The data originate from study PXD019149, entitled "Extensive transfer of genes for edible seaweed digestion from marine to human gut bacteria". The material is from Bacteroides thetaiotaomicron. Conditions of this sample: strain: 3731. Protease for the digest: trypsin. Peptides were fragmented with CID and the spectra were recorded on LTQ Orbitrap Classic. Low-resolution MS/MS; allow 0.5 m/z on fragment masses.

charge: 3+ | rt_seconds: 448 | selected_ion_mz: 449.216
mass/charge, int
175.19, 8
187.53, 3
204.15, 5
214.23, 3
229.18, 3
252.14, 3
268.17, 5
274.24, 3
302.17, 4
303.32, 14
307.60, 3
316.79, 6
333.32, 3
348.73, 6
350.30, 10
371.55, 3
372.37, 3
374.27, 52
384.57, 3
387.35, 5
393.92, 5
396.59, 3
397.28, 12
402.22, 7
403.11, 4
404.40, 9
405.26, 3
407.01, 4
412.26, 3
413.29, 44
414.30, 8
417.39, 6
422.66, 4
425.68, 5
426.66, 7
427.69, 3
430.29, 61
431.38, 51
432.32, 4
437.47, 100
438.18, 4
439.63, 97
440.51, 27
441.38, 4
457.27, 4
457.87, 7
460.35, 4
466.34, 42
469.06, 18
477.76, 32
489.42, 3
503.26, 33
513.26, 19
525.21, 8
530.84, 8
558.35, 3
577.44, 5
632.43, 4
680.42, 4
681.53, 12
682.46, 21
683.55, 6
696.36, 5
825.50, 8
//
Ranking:
  EGVEKGNEEAQR (confidence 99%)
Calculated monoisotopic mass: 1344.6270 Da; Bond coverage: 8 of 11; Neutral mass: 1344.626 Da; Order not shown by the fragments: E1-V3, G6-N7
Assigned peaks:
- 175.19: y1
- 268.17: b3-H2O
- 303.32: y2
- 374.27: y3
- 397.28: b4-H2O
- 402.22: y7²⁺
- 413.29: b8-H2O²⁺
- 466.34: y8²⁺
- 477.76: b9-H2O²⁺
- 503.26: y4
- 513.26: b10-H2O²⁺
- 530.84: y9²⁺
- 632.43: y5
- 825.50: b8-H2O